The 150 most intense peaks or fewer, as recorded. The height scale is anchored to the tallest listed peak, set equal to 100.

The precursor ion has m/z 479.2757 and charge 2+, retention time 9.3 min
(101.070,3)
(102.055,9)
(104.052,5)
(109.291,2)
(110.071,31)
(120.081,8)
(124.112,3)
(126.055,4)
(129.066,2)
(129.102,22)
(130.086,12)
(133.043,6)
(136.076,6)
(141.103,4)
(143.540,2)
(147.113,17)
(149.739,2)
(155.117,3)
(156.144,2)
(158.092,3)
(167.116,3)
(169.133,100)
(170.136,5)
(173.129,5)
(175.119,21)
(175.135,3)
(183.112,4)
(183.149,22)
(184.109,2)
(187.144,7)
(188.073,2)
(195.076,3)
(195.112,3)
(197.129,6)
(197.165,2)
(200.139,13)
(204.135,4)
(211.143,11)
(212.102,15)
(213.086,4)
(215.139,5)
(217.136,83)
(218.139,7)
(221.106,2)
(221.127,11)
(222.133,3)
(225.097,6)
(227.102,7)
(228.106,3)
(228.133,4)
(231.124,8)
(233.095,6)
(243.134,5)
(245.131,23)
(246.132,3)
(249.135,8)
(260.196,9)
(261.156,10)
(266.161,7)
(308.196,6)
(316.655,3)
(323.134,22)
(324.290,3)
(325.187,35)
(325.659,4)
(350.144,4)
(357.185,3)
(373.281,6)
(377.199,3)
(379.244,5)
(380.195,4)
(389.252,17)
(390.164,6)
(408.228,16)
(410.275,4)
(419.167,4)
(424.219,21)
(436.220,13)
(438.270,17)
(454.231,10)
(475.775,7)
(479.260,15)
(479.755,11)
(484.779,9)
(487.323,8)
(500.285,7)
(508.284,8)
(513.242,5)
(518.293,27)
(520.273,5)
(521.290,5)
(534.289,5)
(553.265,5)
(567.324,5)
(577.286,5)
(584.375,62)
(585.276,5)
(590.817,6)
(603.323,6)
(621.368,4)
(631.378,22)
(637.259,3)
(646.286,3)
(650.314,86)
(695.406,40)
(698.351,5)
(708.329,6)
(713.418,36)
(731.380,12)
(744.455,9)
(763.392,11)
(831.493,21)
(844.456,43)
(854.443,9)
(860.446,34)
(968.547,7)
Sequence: LMEPNLIK (firm, 99%)
Elemental formula: C43H76N10O12S
Calculated mass: 956.5365 Da
Precursor mass error: +0.4 ppm
Precursor neutral mass: 956.537 Da
Stretches of unproven order: none
Annotation:
147.113: y1
260.196: y2
373.281: y3
487.323: y4
584.375: y5
713.418: y6
844.456: y7
245.131: b2
698.351: b6
129.102: y1-H2O
130.086: y1-NH3
695.406: y6-H2O
217.136: a2
325.187: int PNL
438.270: int PNLI
454.231: int EPNL
102.055: imm E
104.052: imm M
218.139: a2 iso1
246.132: b2 iso1

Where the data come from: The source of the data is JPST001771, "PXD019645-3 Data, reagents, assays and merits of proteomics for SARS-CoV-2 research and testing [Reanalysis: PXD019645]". Experimental condition: material: cells. enzyme=trypsin. Mass spectrometer: Orbitrap Fusion Lumos.